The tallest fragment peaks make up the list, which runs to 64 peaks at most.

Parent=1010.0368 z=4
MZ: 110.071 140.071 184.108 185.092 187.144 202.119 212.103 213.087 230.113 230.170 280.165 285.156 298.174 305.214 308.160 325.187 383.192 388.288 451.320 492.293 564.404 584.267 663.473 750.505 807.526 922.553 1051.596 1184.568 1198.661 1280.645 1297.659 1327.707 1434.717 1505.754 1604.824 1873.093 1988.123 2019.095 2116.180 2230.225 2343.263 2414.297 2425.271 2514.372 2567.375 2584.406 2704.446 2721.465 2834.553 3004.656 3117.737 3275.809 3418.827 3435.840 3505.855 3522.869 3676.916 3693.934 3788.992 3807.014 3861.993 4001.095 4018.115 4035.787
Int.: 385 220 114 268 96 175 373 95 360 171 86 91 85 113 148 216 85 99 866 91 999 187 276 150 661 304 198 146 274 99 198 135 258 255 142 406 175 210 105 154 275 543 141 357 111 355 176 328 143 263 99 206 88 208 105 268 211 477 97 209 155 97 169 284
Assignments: y1 = 451.320; y2 = 564.404; y3 = 663.473; y4 = 750.505; y5 = 807.526; y6 = 922.553; y7 = 1051.596; y8 = 1198.661; y9 = 1327.707; y11 = 1873.093; y12 = 1988.123; y13 = 2116.180; y14 = 2230.225; y17 = 2514.372; b2 = 230.113; y19-H2O = 2704.446; y26-H2O = 3418.827; y27-H2O = 3505.855; y29-H2O = 3676.916; b2-H2O = 212.103; b2-NH3 = 213.087; b3-H2O = 325.187; b4-NH3 = 383.192; b6-NH3 = 584.267; b12-H2O = 1184.568; b13-H2O = 1297.659; b14-H2O = 1434.717; b15-H2O = 1505.754; b16-H2O = 1604.824; a2 = 202.119; int(IGN) = 285.156; Imm-H = 110.071; cleaved tag = 305.214
Likeliest peptide: QTIGNSC(cam)GTIGLIHAVANNQDK(tmtpro)LEFEDGSVLK(tmtpro) [0.90]
PTMs: carbamidomethylation on C7, a TMTpro tag on K22 and a TMTpro tag on K32
Formula: C162[13C]14H288N44[15N]4O57S
Monoisotopic mass: 4036.1185 Da
Error: -0.1 ppm
Matched intensity: 59%
Bonds covered: 15 of 31
Residues whose order the peaks leave open: Q1-T2, I3-A15, V16-N18, K22-L23

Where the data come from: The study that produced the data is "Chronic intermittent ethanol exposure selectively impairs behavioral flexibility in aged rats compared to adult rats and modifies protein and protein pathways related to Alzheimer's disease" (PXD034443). The biological material was derived from Rattus norvegicus. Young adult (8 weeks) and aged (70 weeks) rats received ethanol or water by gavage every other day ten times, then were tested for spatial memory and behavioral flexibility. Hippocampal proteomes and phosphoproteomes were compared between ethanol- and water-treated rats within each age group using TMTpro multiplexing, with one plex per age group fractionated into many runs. Sample details: material: hippocampus; time: young adult (8 weeks old at start); tmt mix: ethanol gavage and water gavage rats; fraction: 23. Protease: trypsin. Tandem mass spectra were obtained on Q Exactive HF.